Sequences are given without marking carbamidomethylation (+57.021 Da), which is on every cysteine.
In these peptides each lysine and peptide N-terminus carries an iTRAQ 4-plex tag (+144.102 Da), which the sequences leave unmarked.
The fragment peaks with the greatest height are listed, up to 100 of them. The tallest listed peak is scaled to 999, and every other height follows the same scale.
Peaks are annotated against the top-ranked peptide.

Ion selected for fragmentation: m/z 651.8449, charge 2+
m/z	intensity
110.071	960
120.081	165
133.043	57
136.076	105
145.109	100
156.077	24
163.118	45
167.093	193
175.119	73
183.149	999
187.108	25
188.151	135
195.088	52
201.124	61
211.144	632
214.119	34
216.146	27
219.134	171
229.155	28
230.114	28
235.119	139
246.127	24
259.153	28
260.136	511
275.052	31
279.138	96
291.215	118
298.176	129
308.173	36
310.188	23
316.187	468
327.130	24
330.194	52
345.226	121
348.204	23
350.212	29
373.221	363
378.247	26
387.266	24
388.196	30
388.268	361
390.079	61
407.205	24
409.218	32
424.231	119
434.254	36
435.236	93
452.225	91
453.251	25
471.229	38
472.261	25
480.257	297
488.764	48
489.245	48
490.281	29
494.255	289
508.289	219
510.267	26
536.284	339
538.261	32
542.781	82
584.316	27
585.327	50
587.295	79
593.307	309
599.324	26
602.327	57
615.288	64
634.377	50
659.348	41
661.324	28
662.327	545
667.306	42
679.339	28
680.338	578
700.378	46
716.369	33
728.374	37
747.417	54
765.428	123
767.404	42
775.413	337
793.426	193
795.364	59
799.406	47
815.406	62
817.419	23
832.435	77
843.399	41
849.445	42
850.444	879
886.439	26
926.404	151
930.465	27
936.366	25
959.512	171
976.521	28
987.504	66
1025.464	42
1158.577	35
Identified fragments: y2 = 219.13 | y3 = 316.19 | y4 = 453.25 | y5 = 510.27 | y8 = 767.40 | y9 = 930.47 | b1 = 260.14 | b2 = 373.22 | b3 = 536.28 | b4 = 593.31 | b5 = 680.34 | b6 = 793.43 | b7 = 850.44 | b8 = 987.50 | b8 2+ = 494.26 | b9 2+ = 542.78 | b10 2+ = 599.32 | y2-H2O = 201.12 | y3-H2O = 298.18 | y4-H2O = 435.24 | b5-H2O = 662.33 | b6-H2O = 775.41 | b7-H2O = 832.44 | a2 = 345.23 | a3 = 508.29 | a6 = 765.43 | a8 = 959.51 | int. GH-CO = 167.09 | int. PL-CO = 183.15 | int. GH = 195.09 | int. PL = 211.14 | int. HP = 235.12 | int. LGH = 308.17 | int. HPL = 348.20 | imm(H) = 110.07 | imm(Y) = 136.08 | cleaved tag = 145.11
Ranked matches:
1. DLYGSLGHPLS - 0.99
PTMs: only the fixed ones
Chemical formula: C56[13C]3H91N14[15N]O18
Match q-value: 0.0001
Protein: Deaminated glutathione amidase (Nit1, Q8VDK1)
Protein's organism: Mus musculus
Cleavage: one end was not made by the enzyme

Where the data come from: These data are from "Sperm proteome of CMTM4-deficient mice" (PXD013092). The sample was obtained from Mus musculus. Cleavage enzyme: trypsin. For these measurements the instrument was Q Exactive.